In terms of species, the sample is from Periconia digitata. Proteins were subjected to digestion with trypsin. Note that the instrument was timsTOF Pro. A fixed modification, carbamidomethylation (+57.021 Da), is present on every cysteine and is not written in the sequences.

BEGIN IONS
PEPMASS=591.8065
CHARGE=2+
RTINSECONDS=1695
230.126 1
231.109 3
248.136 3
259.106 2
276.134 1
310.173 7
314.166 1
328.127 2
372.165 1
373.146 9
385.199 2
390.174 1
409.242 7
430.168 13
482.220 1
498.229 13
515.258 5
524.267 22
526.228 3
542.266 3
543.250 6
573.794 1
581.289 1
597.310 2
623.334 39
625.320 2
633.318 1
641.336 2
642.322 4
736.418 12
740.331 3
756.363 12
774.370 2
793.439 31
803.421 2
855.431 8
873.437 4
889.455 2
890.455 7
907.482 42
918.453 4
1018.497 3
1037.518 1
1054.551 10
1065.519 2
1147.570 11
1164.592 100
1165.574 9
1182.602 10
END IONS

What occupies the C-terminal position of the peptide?
K, lysine.

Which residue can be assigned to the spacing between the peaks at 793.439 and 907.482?
Here the gap is 114.043, a match for asparagine (N) with its residue mass of 114.043.

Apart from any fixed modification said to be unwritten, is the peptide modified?
Modifications to report: none.

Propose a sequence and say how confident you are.
QFNGLVDVYK
Certainty: 99%

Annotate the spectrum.
* 310.173 = y2
* 409.242 = y3
* 524.267 = y4
* 623.334 = y5
* 736.418 = y6
* 793.439 = y7
* 907.482 = y8
* 1054.551 = y9
* 276.134 = b2
* 390.174 = b3
* 774.370 = b7
* 873.437 = b8
* 890.455 = y8-NH3
* 1037.518 = y9-NH3
* 259.106 = b2-NH3
* 372.165 = b3-H2O
* 373.146 = b3-NH3
* 430.168 = b4-NH3
* 542.266 = b5-H2O
* 543.250 = b5-NH3
* 641.336 = b6-H2O
* 642.322 = b6-NH3
* 756.363 = b7-H2O
* 855.431 = b8-H2O
* 1018.497 = b9-H2O
* 248.136 = a2
* 1182.602 = prec
* 314.166 = int. VDV

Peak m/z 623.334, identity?
The peak at m/z 623.334 belongs to y5, i.e. the last 5 residues (VDVYK), charge 1+.

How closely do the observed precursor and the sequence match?
The expected m/z is 591.8113, making the error -8.1 ppm.

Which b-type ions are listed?
b2, b3, b7 and b8.